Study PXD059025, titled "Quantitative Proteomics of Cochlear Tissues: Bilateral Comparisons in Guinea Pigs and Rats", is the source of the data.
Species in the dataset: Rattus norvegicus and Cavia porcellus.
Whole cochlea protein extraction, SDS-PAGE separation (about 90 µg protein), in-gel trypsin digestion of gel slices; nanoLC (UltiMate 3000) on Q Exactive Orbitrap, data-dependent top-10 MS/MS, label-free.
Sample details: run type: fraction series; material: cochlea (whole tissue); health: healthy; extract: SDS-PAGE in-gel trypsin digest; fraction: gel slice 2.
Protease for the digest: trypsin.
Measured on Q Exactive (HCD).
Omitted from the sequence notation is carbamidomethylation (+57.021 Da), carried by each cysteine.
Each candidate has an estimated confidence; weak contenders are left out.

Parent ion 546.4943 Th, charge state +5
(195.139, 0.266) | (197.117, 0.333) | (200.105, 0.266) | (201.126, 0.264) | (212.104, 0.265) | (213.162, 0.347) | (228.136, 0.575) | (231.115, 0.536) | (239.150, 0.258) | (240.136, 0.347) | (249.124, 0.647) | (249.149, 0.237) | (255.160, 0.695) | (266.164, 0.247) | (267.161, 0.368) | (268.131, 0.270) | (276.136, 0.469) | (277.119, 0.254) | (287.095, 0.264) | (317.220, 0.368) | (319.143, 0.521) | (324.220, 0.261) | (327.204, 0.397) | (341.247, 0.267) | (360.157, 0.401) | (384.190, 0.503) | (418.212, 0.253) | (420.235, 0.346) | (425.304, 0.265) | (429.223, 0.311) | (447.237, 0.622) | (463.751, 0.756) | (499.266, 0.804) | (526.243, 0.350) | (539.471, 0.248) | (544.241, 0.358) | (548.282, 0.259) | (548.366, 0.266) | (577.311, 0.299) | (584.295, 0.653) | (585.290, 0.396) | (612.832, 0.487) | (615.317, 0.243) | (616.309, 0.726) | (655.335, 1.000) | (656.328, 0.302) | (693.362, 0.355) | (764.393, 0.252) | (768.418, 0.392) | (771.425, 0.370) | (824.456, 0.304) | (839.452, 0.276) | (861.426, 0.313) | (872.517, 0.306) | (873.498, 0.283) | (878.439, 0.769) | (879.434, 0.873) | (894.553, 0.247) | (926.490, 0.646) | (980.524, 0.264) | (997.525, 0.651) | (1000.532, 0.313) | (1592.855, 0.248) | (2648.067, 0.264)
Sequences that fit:
1) EFTPSAQAAFQKVVAGVASALAHKYH - 90%
Chemical formula: C125H190N34O35; Calculated monoisotopic mass: 2727.4133 Da; Bonds covered: 11 of 25; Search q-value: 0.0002; Observed mass: 2727.435 Da; Stretches of unproven order: E1-F2, T3-V14, G16-V17, Y25-H26
Peak labels: 228.136: internal VAG | 249.124: a2 | 277.119: b2 | 319.143: y2 | 327.204: internal VVAG | 360.157: b3-H2O | 384.190: internal PSAQ | 418.212: internal QAAF | 420.235: y7++ | 429.223: y3-H2O | 447.237: y3 | 463.751: y8++ | 499.266: y9++ | 544.241: b5-H2O | 577.311: y11++ | 584.295: y4 | 612.832: y12++ | 655.335: y5 | 768.418: y6 | 839.452: y7 | 926.490: y8 | 997.525: y9